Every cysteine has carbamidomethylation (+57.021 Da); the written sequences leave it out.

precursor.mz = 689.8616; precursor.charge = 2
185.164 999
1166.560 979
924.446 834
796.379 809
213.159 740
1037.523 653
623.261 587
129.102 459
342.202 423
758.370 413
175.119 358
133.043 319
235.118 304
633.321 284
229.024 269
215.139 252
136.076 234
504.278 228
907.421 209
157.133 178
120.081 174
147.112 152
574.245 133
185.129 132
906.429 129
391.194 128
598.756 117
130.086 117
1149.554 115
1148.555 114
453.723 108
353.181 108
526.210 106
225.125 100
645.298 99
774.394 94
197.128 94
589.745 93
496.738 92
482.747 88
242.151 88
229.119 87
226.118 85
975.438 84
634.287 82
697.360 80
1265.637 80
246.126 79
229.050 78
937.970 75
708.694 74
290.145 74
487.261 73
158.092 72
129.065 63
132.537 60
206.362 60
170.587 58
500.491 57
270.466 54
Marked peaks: {"175.12": "y1", "290.15": "y2", "391.19": "y3", "504.28": "y4", "633.32": "y5", "796.38": "y6", "924.45": "y7", "1037.52": "y8", "1166.56": "y9", "1265.64": "y10", "213.16": "b2", "342.20": "b3", "158.09": "y1-NH3", "906.43": "y7-H2O", "907.42": "y7-NH3", "453.72": "y7-H2O++", "1148.56": "y9-H2O", "185.16": "a2", "197.13": "internal LT-H2O", "215.14": "internal LT", "229.12": "internal VE", "242.15": "internal IQ", "136.08": "immonium Y", "1149.55": "y9-H2O isotope"}
Suggested sequence: LVEIQYELTDR [99%]
Matched intensity: 61%; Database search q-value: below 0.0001; Source protein: ARF GTPase-activating protein GIT2 (GIT2, Q14161); Taxon: Homo sapiens

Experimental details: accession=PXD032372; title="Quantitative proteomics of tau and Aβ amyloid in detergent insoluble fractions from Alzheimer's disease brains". The biological material was derived from Homo sapiens. The sample: material: frontal cortex; clinical group: Alzheimer's disease. Cleaved with trypsin. Mass spectrometer: Orbitrap Eclipse. Fragmentation method: HCD.